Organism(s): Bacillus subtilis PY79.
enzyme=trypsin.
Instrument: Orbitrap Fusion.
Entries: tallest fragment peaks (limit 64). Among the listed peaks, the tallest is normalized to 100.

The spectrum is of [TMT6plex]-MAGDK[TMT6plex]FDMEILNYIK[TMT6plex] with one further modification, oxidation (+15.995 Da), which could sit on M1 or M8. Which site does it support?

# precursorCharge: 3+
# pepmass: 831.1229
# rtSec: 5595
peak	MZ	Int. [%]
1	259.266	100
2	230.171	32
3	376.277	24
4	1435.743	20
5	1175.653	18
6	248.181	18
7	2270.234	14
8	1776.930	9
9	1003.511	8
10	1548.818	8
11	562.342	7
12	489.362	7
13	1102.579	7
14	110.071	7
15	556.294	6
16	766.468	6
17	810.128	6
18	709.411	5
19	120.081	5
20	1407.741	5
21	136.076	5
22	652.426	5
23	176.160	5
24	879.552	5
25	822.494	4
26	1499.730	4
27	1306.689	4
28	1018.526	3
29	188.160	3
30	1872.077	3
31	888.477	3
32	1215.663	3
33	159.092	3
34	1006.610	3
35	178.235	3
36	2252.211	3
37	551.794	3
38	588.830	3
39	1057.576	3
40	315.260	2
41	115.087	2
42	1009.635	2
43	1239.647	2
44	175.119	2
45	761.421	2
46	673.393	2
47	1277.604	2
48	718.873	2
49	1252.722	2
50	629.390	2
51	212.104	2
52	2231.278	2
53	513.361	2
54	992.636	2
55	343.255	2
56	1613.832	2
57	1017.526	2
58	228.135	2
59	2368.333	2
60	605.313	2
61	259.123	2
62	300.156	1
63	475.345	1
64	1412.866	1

The position is M1, as in [TMT6plex]-M[Oxidation]AGDK[TMT6plex]FDMEILNYIK[TMT6plex]. Judged by b7 at 1239.647, y8 at 1252.722 and y11 at 1872.077, the fit is to M1 and not to M8.

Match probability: 99%
Fragment annotation:
- 120.081: Imm-F
- 136.076: Imm-Y
- 230.171: whole tag
- 376.277: y1
- 489.362: y2
- 556.294: b4-CH4SO
- 652.426: y3
- 766.468: y4
- 879.552: y5
- 992.636: y6
- 1175.653: b7-CH4SO
- 1239.647: b7
- 1252.722: y8
- 1306.689: b8-CH4SO
- 1499.730: b9
- 1548.818: b10-CH4SO
- 1872.077: y11